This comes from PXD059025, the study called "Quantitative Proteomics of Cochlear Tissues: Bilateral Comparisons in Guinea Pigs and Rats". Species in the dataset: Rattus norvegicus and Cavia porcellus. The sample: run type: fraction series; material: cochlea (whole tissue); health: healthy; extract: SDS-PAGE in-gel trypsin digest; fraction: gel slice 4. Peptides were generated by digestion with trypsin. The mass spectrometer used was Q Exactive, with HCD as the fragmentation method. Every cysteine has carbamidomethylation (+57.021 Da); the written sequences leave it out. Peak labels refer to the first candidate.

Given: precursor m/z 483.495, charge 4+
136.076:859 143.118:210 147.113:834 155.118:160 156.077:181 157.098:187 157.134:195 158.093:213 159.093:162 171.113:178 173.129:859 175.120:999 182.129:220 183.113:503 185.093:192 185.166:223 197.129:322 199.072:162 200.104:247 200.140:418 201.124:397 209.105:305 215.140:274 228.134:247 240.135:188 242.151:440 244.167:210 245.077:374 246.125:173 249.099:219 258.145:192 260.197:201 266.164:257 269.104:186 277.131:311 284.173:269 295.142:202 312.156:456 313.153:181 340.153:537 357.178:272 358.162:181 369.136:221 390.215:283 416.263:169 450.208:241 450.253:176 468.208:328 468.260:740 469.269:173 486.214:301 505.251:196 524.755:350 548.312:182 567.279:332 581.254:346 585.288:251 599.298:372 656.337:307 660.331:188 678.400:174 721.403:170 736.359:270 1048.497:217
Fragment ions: 147.113 (y1), 245.077 (b2), 246.125 (y6+++), 266.164 (y2-H2O), 284.173 (y2), 295.142 (internal PSQ-H2O), 313.153 (internal PSQ), 340.153 (b3-H2O), 357.178 (internal DIQ), 358.162 (b3), 450.208 (internal PSQH), 450.253 (y4-H2O), 468.208 (b4-H2O), 468.260 (y4), 486.214 (b4), 524.755 (y9++), 567.279 (b5-H2O), 581.254 (internal PSQHM), 585.288 (b5), 599.298 (y5), 736.359 (y6), 1048.497 (y9)
What it could be:
#1 EDIQVAQVPSQHMPSHK	99%
Explained intensity: 37%
Backbone bonds with an ion: 10 of 16
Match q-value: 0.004
Taxon: Cavia porcellus
Measured neutral mass: 1929.951 Da
Cleavage: one end was not made by the enzyme